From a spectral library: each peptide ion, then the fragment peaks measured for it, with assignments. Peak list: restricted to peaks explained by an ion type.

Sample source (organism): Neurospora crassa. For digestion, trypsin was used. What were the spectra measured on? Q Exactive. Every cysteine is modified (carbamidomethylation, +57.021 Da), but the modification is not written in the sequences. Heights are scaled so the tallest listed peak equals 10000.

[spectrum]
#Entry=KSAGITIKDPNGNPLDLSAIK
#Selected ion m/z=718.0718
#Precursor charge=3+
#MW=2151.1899
Peak, mass/charge, Relative, Ion
1, 129.1020, 10000, y1-H2O
2, 856.5130, 3671, y8
3, 147.1130, 3396, y1
4, 130.0860, 2846, y1-NH3
5, 344.1970, 2170, b4
6, 326.1700, 2110, PLD internal
7, 457.2790, 1502, b5
8, 531.3520, 1410, y5
9, 646.3790, 1197, y6
10, 914.5320, 1150, b9
11, 260.1970, 1135, y2
12, 418.2670, 1119, y4
13, 1238.6810, 1041, y12
14, 671.4130, 1040, b7
15, 199.1080, 898, b2-NH3
16, 1027.5790, 842, y10
17, 558.3220, 798, b6
18, 428.7610, 750, y8²⁺
19, 198.1240, 711, b2-H2O
20, 648.8470, 703, b13²⁺
21, 325.1860, 650, NPL internal
22, 216.0980, 644, SAG internal
23, 201.1230, 642, y4-NH3²⁺
24, 242.1500, 624, AGI internal
Confidence: 99%

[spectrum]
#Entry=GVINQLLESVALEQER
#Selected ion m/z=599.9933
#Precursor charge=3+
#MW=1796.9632
Peak, mass/charge, Relative, Ion
1, 745.3840, 10000, y6
2, 175.1190, 6728, y1
3, 129.1020, 6252, a2
4, 561.2630, 6057, y4
5, 674.3420, 6052, y5
6, 432.2190, 3321, y3
7, 356.1910, 3180, INQ internal
8, 931.4820, 1832, y8
9, 157.0970, 1667, b2
10, 102.0550, 1559, imm. E
11, 1060.5250, 1247, y9
12, 158.0920, 1203, y1-NH3
13, 469.2790, 1180, INQL internal
14, 101.0710, 1163, imm. Q
15, 270.1810, 1032, b3
16, 844.4510, 1001, y7
17, 512.2850, 959, b5
18, 608.3420, 924, b6-NH3
19, 304.1600, 884, y2
20, 543.2500, 852, y4-H2O
Confidence: 99%

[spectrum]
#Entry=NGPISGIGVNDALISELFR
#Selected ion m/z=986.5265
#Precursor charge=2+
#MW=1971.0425
Peak, mass/charge, Relative, Ion
1, 1333.7100, 10000, y12
2, 183.1490, 9849, PI-CO internal
3, 120.0810, 7319, imm. F
4, 269.1240, 6270, b3
5, 948.5500, 5239, y8
6, 1177.6219, 5034, y10
7, 651.3450, 4519, y5
8, 175.1190, 3931, y1
9, 1503.8199, 3716, y14
10, 252.0970, 3555, b3-NH3
11, 1590.8530, 3447, y15
12, 211.1440, 2866, PI internal
13, 155.0810, 2484, GP internal
14, 764.4310, 2408, y6
15, 355.1970, 2109, GPIS internal
16, 201.1230, 2098, IS internal
17, 233.1650, 2014, LF-CO internal
18, 298.1760, 1957, PIS internal
19, 509.2320, 1902, b6-NH3
20, 435.2750, 1801, y3
21, 1063.5830, 1699, y9
22, 1276.6880, 1671, y11
23, 877.5180, 1633, y7
24, 261.1600, 1580, LF internal
25, 1446.7910, 1439, y13
26, 268.1660, 1414, GPI internal
27, 228.1340, 1333, GIG internal
28, 452.2100, 1169, b5-NH3
29, 280.1660, 1119, PIS-H2O internal
Confidence: 98%

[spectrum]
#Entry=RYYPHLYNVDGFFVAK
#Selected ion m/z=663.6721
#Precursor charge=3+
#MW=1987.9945
Peak, mass/charge, Relative, Ion
1, 120.0810, 10000, imm. F
2, 483.2340, 7715, b3
3, 359.1760, 7119, b5²⁺
4, 129.1020, 6968, y1-H2O
5, 110.0720, 5664, imm. H
6, 717.3450, 5103, b5
7, 580.2880, 4446, b4
8, 136.0760, 4441, imm. Y
9, 147.1130, 4043, y1
10, 689.8300, 3772, b11²⁺
11, 200.1400, 3616, y2-H2O
12, 218.1500, 3220, y2
13, 554.2720, 2769, b8²⁺
14, 130.0860, 2637, y1-NH3
15, 415.7180, 2024, b6²⁺
16, 689.3510, 1633, a5
17, 661.3210, 1511, b10²⁺
18, 830.4290, 1193, b6
19, 603.8070, 1057, b9²⁺
20, 278.1140, 1031, YN internal
21, 455.2390, 1024, a3
22, 320.1230, 1021, DGF internal
23, 467.1900, 1016, DGFF internal
24, 497.2520, 998, b7²⁺
25, 783.4000, 950, y7
26, 317.2180, 950, y3
27, 464.2850, 911, y4
Confidence: 99%